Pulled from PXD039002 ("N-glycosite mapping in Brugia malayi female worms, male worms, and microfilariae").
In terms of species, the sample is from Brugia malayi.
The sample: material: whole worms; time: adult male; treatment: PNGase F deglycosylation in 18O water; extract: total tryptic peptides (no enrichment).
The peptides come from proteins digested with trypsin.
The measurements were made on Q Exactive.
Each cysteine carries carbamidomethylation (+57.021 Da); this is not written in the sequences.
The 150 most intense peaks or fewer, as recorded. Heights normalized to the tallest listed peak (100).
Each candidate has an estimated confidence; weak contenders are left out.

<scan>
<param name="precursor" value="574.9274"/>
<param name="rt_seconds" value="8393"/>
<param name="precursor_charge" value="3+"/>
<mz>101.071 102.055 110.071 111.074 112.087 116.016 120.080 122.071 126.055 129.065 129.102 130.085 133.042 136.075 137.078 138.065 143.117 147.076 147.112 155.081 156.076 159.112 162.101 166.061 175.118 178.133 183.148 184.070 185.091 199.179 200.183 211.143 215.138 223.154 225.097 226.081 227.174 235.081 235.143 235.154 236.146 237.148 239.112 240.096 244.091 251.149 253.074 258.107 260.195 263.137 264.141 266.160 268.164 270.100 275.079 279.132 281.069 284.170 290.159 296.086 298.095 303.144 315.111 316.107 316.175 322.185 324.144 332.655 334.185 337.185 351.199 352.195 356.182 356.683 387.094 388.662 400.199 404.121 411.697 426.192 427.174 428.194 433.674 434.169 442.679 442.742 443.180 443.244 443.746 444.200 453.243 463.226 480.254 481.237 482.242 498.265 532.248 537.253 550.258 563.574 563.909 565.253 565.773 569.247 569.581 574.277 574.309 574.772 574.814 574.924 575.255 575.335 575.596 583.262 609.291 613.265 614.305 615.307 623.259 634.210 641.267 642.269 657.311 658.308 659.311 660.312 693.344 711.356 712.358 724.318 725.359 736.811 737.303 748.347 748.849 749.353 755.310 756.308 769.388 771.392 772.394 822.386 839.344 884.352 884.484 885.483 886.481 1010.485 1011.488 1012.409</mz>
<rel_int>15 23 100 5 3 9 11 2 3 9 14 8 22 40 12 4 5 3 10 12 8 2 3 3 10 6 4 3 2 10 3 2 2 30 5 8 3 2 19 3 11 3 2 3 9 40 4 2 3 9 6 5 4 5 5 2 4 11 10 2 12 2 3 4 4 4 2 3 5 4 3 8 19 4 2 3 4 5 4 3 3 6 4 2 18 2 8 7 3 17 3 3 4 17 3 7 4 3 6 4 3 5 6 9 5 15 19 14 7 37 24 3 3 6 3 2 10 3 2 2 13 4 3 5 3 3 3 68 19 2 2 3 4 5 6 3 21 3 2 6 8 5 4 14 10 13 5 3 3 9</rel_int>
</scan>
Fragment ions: y1 +K = 147.11; y2 +H = 284.17; y3 +C = 444.20; y5 +GI = 614.31; y6 +P = 711.36; y6 2+ = 356.18; y12 2+ = 736.81; b2 +HL = 251.15; b3 +T = 352.20; b4 +E = 481.24; b5 +C = 641.27; b6 +N = 755.31; b7 +E = 884.35; b7 2+ = 442.68; b8 +Q = 1012.41; y1-H2O = 129.10; y1-NH3 = 130.09; y2-H2O = 266.16; y3-H2O = 426.19; y3-NH3 = 427.17; y7-NH3 = 822.39; y7-NH3 2+ = 411.70; b3-H2O = 334.19; b4-H2O = 463.23; b5-H2O = 623.26; b6-H2O = 737.30; b7-H2O 2+ = 433.67; b7-NH3 2+ = 434.17; a2 = 223.15; a4 = 453.24; precursor-NH3 3+ = 569.25; precursor 3+ = 574.92; internal PG = 155.08; internal LT = 215.14; internal NE-H2O = 226.08; internal EQ-H2O = 240.10; internal NE = 244.09; internal EQ = 258.11; internal PGI = 268.16; internal CH-CO = 270.10; internal CN = 275.08; internal CH = 298.10; internal ECN = 404.12; internal PGIC = 428.19; internal PGICH = 565.25; imm Q = 101.07; imm E = 102.06; imm H = 110.07; imm C(cam) = 133.04; imm H isotope = 111.07; y6 2+ isotope = 356.68; b7 2+ isotope = 443.18; b4 isotope = 482.24; precursor-NH3 3+ isotope = 569.58; precursor 3+ isotope = 575.26; y5 isotope = 615.31; b5 isotope = 642.27; y6 isotope = 712.36; b6 isotope = 756.31
What it could be:
- HLTECNEQPGICHK [confident, 99%]
Error: -0.6 ppm
Explained intensity: 60%
Backbone bonds with an ion: 11 of 13
Organism: Brugia malayi
Neutral mass: 1721.760 Da
Order taken from the database: H1-L2, G10-I11